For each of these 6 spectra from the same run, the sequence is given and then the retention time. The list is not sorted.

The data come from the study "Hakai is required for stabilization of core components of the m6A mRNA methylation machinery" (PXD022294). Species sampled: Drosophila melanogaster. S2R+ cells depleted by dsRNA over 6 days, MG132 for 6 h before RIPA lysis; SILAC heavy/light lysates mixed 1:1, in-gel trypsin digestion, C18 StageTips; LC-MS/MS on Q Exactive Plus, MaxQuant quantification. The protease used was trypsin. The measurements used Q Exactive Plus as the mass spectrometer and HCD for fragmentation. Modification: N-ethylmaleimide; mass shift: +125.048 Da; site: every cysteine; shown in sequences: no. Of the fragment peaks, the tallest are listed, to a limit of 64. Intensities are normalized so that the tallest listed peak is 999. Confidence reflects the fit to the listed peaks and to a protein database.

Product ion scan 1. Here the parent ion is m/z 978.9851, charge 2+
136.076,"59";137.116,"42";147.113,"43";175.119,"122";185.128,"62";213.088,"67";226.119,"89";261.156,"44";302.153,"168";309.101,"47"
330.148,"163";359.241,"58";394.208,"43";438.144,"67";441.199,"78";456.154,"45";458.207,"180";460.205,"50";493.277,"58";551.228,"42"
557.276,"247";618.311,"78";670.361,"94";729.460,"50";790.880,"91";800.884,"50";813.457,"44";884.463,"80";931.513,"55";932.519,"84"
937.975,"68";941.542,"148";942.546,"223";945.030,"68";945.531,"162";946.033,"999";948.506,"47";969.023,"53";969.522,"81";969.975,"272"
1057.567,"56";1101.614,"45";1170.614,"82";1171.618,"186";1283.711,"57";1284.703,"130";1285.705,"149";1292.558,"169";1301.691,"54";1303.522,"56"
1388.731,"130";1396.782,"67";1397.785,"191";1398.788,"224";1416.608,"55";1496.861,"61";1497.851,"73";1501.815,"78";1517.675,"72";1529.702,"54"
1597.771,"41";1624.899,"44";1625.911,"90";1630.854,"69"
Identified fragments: y1 147.113; y2 261.156; y5 618.311; y8 931.513; y10 1101.614; y12 1301.691; y13 1388.731; y14 1501.815; y15 1630.854; y16^2 884.463; b3 456.154; b2-H2O 309.101; b3-H2O 438.144; b4-H2O 551.228; p-H2O^2 969.975
Best match: (ac)-M(ox)HEISAEGITLVEDINK
ID confidence: good, 90%
tR = 122.8 min

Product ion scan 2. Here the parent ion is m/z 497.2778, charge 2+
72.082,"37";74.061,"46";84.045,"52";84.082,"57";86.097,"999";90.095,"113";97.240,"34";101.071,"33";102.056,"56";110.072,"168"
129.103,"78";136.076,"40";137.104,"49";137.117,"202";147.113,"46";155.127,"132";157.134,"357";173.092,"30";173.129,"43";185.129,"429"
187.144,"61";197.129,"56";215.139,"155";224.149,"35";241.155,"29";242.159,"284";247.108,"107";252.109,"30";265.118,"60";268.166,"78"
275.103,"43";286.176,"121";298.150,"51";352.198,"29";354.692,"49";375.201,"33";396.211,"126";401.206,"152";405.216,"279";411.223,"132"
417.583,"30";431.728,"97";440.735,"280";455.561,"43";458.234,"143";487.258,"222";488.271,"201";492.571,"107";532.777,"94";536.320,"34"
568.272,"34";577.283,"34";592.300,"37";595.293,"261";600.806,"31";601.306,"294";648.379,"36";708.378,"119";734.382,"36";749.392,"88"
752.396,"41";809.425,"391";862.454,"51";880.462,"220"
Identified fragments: y1 155.127; y2 242.159; y4 458.234; y5 595.293; y5^2 298.150; y6 708.378; y6^2 354.692; y7 809.425; y7^2 405.216; y8 880.462; y8^2 440.735; b2 185.129; b3 286.176; b5 536.320; b7 752.396; y1-H2O 137.117; y2-H2O 224.149; y5-H2O 577.283; y7-H2O^2 396.211; y8-H2O 862.454; y8-H2O^2 431.728; b3-H2O 268.166; b7-H2O 734.382; a2 157.134; p-H2O^2 488.271; internal AT 173.092; internal TL-CO 187.144; internal TL-H2O 197.129; internal TL 215.139; internal TLH 352.198; T immonium 74.061; E-H2O immonium 84.045; L/I immonium 86.097; E immonium 102.056; H immonium 110.072
Best match: IATLHSESK(+8)
ID confidence: firm, 99%
tR = 14.2 min

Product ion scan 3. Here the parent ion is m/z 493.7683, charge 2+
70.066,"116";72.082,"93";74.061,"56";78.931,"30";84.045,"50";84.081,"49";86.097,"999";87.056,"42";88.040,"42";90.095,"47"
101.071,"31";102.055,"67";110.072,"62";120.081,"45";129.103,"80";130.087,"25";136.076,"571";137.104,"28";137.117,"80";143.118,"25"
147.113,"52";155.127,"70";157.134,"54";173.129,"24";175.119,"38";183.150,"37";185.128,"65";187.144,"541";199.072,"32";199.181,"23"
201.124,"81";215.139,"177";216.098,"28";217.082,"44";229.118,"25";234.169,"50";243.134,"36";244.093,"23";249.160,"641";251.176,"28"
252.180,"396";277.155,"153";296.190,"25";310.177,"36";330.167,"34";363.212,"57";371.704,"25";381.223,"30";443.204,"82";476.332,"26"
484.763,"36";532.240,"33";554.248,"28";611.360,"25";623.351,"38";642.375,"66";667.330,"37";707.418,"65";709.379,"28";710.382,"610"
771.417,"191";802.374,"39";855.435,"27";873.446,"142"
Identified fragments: y1 155.127; y2 252.180; y3 381.223; y5 623.351; y6 710.382; y7 873.446; b2 277.155; y1-H2O 137.117; y2-H2O 234.169; y3-H2O 363.212; y7-H2O 855.435; a2 249.160; p-H2O^2 484.763; internal SE-H2O 199.072; internal EI-CO 215.139; internal SE 217.082; internal EI 243.134; internal SEI 330.167; P immonium 70.066; E-H2O immonium 84.045; L/I immonium 86.097; E immonium 102.055; Y immonium 136.076
Best match: LYSEIEPK(+8)
ID confidence: firm, 99%
tR = 46.6 min

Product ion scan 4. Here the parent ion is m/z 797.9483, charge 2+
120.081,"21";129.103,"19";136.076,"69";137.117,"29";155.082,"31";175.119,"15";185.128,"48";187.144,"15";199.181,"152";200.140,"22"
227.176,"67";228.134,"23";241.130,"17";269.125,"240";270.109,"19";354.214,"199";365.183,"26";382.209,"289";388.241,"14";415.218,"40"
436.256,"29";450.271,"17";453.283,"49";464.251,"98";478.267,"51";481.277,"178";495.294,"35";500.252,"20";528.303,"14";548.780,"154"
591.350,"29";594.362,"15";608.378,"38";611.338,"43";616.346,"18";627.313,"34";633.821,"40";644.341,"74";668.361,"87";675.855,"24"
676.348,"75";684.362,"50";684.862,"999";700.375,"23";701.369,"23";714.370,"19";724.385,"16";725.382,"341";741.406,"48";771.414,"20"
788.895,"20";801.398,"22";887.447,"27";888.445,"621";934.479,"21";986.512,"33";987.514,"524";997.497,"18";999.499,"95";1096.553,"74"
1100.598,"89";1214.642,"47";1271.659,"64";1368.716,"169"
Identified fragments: y1 185.128; y3 415.218; y5 611.338; y6 668.361; y7 725.382; y8 888.445; y9 987.514; y10 1100.598; y11 1214.642; y12 1271.659; y13 1368.716; y13^2 684.862; y14^2 741.406; b2 227.176; b5 495.294; b6 608.378; y13-H2O^2 675.855; y13-NH3^2 676.348; b5-NH3 478.267; b6-NH3 591.350; a2 199.181; internal PG 155.082; internal NI-CO 200.140; internal NI 228.134; internal PGN 269.125; internal LPGN 382.209; internal PGNIV 481.277; internal PGNIVY 644.341; Y immonium 136.076
Best match: LLPGNIVYGGPVTER(+10)
ID confidence: firm, 99%
tR = 101.1 min

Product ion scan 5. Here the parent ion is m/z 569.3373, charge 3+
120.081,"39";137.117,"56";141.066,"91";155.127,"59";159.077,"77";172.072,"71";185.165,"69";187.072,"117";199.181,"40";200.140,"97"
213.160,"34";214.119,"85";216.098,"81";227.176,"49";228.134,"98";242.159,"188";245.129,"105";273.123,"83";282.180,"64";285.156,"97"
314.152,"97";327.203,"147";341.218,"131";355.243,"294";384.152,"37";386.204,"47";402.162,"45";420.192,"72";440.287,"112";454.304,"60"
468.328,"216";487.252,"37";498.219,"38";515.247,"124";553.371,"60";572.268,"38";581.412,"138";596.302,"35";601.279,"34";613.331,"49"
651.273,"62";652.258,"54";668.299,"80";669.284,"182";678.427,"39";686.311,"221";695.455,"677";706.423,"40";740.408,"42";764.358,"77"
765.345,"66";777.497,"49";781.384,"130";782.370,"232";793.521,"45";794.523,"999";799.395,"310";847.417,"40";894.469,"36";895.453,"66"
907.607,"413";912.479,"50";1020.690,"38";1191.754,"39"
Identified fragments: y1 155.127; y2 242.159; y3 355.243; y4 468.328; y5 581.412; y6 695.455; y7 794.523; y8 907.607; y8^2 454.304; y9 1020.690; y11 1191.754; b2 187.072; b4 402.162; b5 515.247; b6 572.268; b7 686.311; b8 799.395; b9 912.479; y1-H2O 137.117; y6-NH3 678.427; y7-NH3 777.497; b4-H2O 384.152; b5-NH3 498.219; b7-H2O 668.299; b7-NH3 669.284; b8-H2O 781.384; b8-NH3 782.370; b9-H2O 894.469; b9-NH3 895.453; a2 159.077; a5 487.252; internal GN 172.072; internal LV-CO 185.165; internal IL-CO 199.181; internal NL-CO 200.140; internal LV 213.160; internal VN 214.119; internal TN 216.098; internal IL 227.176; internal NL 228.134; internal NLG 285.156; internal LVN 327.203; internal NIL 341.218; internal TNLG 386.204; internal NILV 440.287
Best match: ADTNLGNILVNLILSK(+8)
ID confidence: firm, 99%
tR = 155.0 min

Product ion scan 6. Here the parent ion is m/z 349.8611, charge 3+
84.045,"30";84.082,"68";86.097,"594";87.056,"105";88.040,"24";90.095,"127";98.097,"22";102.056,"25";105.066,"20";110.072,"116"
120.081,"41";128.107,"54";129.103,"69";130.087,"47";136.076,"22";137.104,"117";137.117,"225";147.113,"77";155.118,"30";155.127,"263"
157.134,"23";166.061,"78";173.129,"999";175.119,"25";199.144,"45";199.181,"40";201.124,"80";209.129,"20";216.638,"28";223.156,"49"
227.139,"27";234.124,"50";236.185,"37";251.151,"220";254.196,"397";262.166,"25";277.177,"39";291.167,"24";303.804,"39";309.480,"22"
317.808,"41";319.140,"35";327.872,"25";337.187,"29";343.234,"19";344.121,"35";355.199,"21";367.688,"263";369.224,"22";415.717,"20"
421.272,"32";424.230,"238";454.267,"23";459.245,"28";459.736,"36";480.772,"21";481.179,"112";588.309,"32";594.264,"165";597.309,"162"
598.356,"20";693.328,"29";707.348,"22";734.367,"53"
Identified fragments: y1 155.127; y2 254.196; y3 369.224; y5 597.309; y6 734.367; y6^2 367.688; y7^2 424.230; y8^2 480.772; b2 201.124; y1-H2O 137.117; y2-H2O 236.185; y7-NH3^2 415.717; a2 173.129; internal LH-CO 223.156; internal LH 251.151; internal NND 344.121; internal HNND 481.179; L/I immonium 86.097; N immonium 87.056; D immonium 88.040; H immonium 110.072
Best match: SILHNNDVK(+8)
ID confidence: firm, 99%
tR = 20.7 min